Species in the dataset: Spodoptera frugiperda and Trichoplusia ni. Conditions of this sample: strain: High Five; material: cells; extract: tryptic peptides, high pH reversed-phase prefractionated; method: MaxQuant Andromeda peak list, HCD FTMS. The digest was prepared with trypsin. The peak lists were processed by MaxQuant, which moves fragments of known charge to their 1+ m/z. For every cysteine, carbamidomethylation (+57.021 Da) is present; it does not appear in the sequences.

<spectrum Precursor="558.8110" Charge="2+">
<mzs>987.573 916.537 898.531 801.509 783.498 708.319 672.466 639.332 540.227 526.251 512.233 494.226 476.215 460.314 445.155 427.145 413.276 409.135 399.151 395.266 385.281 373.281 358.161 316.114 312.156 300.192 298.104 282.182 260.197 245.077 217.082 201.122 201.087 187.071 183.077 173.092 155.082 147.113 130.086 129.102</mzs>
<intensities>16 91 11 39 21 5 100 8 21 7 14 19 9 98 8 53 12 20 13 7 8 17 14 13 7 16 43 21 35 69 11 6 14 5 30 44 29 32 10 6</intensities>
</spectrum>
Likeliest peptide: EADEIVSLIK, probability 99%
Mass error: +0.0 ppm
Share of listed intensity explained: 86%
Bond coverage: 8 of 9
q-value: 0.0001
Order not shown by the fragments: I5-V6
Assigned peaks:
- 129.102: y1-H2O
- 130.086: y1-NH3
- 147.113: y1
- 173.092: a2
- 183.077: b2-H2O
- 187.071: AD internal
- 201.087: b2
- 201.122: SL internal
- 217.082: DE-CO internal
- 245.077: DE internal
- 260.197: y2
- 282.182: IVS-H2O internal
- 298.104: b3-H2O
- 300.192: IVS internal
- 316.114: b3
- 358.161: DEI internal
- 373.281: y3
- 413.276: IVSL internal
- 427.145: b4-H2O
- 445.155: b4
- 460.314: y4
- 540.227: b5-H2O
- 672.466: y6
- 783.498: y7-H2O
- 801.509: y7
- 898.531: y8-H2O
- 916.537: y8
- 987.573: y9